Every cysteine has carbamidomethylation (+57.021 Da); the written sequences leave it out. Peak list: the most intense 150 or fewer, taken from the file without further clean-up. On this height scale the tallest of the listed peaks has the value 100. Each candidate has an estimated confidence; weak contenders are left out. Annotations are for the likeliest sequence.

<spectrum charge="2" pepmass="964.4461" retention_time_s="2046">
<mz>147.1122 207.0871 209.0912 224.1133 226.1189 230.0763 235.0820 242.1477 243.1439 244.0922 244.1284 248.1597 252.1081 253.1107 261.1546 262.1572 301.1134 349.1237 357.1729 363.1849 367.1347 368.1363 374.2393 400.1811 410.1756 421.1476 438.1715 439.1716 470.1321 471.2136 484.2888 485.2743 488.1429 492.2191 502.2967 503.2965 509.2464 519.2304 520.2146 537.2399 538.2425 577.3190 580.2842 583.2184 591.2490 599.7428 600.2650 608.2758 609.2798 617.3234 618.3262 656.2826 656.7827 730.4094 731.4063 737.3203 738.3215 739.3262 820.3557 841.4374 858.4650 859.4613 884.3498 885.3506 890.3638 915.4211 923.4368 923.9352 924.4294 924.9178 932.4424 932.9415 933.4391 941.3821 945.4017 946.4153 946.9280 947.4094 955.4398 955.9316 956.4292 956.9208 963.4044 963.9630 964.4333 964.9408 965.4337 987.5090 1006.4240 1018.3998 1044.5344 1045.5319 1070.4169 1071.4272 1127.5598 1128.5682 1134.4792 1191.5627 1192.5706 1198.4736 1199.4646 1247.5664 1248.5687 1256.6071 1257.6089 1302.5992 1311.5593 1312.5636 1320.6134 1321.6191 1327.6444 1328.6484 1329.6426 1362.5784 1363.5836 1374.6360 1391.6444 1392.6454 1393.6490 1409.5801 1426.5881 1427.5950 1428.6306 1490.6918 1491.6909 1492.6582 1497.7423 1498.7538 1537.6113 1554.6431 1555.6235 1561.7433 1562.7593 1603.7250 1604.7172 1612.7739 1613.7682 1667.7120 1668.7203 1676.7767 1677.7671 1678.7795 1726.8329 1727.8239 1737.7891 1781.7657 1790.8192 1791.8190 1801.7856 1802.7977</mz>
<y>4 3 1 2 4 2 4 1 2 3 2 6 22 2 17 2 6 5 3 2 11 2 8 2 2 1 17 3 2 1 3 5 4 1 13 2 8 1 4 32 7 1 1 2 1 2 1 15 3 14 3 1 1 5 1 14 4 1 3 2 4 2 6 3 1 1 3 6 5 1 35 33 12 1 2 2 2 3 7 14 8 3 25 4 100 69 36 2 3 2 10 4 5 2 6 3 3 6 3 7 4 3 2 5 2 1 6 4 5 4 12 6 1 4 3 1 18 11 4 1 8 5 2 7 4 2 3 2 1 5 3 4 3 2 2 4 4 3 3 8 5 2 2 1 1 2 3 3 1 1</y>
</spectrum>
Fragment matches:
147.1122	y1
261.1546	y2
374.2393	y3
502.2967	y4
617.3234	y5
730.4094	y6
858.4650	y7
987.5090	y8
1044.5344	y9
1191.5627	y10
1320.6134	y11
1391.6444	y12
1561.7433	y14
1676.7767	y15
1790.8192	y16
252.1081	b2
367.1347	b3
438.1715	b4
537.2399	b5
608.2758	b6
737.3203	b7
884.3498	b8
941.3821	b9
1070.4169	b10
1198.4736	b11
599.7428	b11(2+)
1311.5593	b12
656.2826	b12(2+)
1426.5881	b13
1554.6431	b14
1667.7120	b15
1781.7657	b16
243.1439	y2-H2O
244.1284	y2-NH3
484.2888	y4-H2O
485.2743	y4-NH3
841.4374	y7-NH3
1127.5598	y10-CH4SO
1256.6071	y11-CH4SO
1302.5992	y11-H2O
1327.6444	y12-CH4SO
1497.7423	y14-CH4SO
1612.7739	y15-CH4SO
235.0820	b2-NH3
349.1237	b3-H2O
421.1476	b4-NH3
519.2304	b5-H2O
520.2146	b5-NH3
591.2490	b6-NH3
820.3557	b8-CH4SO
1006.4240	b10-CH4SO
1134.4792	b11-CH4SO
1247.5664	b12-CH4SO
1362.5784	b13-CH4SO
1537.6113	b14-NH3
1603.7250	b15-CH4SO
224.1133	a2
410.1756	a4
509.2464	a5
580.2842	a6
932.4424	precursor-CH4SO(2+)
955.4398	precursor-H2O(2+)
955.9316	precursor-NH3(2+)
230.0763	internal-ND
242.1477	internal-QI
244.0922	internal-DQ
301.1134	internal-NDA
357.1729	internal-QID
400.1811	internal-NDAV
253.1107	b2 13C
262.1572	y2 13C
368.1363	b3 13C
439.1716	b4 13C
503.2965	y4 13C
538.2425	b5 13C
609.2798	b6 13C
618.3262	y5 13C
656.7827	b12(2+) 13C
731.4063	y6 13C
738.3215	b7 13C
739.3262	b7 13C2
859.4613	y7 13C
885.3506	b8 13C
932.9415	precursor-CH4SO(2+) 13C
933.4391	precursor-CH4SO(2+) 13C2
956.4292	precursor-NH3(2+) 13C
1045.5319	y9 13C
1071.4272	b10 13C
1128.5682	y10-CH4SO 13C
1192.5706	y10 13C
1248.5687	b12-CH4SO 13C
1257.6089	y11-CH4SO 13C
1312.5636	b12 13C
1321.6191	y11 13C
1328.6484	y12-CH4SO 13C
1329.6426	y12-CH4SO 13C2
1363.5836	b13-CH4SO 13C
1392.6454	y12 13C
1393.6490	y12 13C2
1427.5950	b13 13C
1498.7538	y14-CH4SO 13C
1562.7593	y14 13C
1604.7172	b15-CH4SO 13C
1613.7682	y15-CH4SO 13C
1668.7203	b15 13C
1677.7671	y15 13C
1678.7795	y15 13C2
1791.8190	y16 13C
Best hit: HNDAVAEM(+15.99)GEQIDQLNK (almost certain, 99%)
Mass error: +1.8 ppm; Neutral mass: 1926.878 Da; Residues whose order the peaks leave open: none

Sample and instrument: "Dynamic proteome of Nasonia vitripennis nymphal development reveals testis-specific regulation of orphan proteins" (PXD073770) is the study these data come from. The sample under study is from Nasonia vitripennis. Enzymatic digestion was performed using trypsin. What were the spectra measured on? Q Exactive HF.